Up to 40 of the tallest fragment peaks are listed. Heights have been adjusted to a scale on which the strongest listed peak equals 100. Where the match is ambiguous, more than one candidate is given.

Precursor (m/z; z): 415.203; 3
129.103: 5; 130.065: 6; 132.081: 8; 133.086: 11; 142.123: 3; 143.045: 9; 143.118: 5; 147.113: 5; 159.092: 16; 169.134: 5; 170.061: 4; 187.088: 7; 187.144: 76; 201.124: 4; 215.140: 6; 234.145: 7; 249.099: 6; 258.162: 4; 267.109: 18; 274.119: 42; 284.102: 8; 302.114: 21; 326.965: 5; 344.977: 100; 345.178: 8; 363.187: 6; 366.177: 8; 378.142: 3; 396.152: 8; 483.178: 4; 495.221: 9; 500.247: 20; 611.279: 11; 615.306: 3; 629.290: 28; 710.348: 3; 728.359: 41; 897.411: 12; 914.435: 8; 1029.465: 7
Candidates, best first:
1. TLDWVEHESK [99%]
Chemical formula: C55H82N14O19 | Share of listed intensity explained: 67% | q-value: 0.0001 | From protein: Proteasome assembly chaperone 2 (LOC113499418, A0A7E5W500) | Position in protein: 153-162 | Organism: Trichoplusia ni
Identified fragments: {"147.113": "y1", "234.145": "y2", "363.187": "y3", "500.247": "y4", "629.290": "y5", "728.359": "y6", "914.435": "y7", "1029.465": "y8", "215.140": "b2", "129.103": "y1-18", "345.178": "y3-18", "611.279": "y5-18", "710.348": "y6-18", "897.411": "y7-17", "187.144": "a2", "249.099": "EH-18 internal", "267.109": "EH internal", "274.119": "DW-28 internal", "302.114": "DW internal", "366.177": "VEH internal", "378.142": "EHE-18 internal", "396.152": "EHE internal", "495.221": "VEHE internal", "159.092": "imm(W)"}

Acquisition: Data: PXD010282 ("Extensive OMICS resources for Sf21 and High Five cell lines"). Organisms in this study: Spodoptera frugiperda and Trichoplusia ni. Recorded for this sample: strain: High Five; material: cells; extract: tryptic peptides, high pH reversed-phase prefractionated; method: MaxQuant Andromeda peak list, HCD FTMS. The proteins were cleaved with trypsin. Where isotope peaks gave a fragment's charge, it was converted to its singly charged m/z.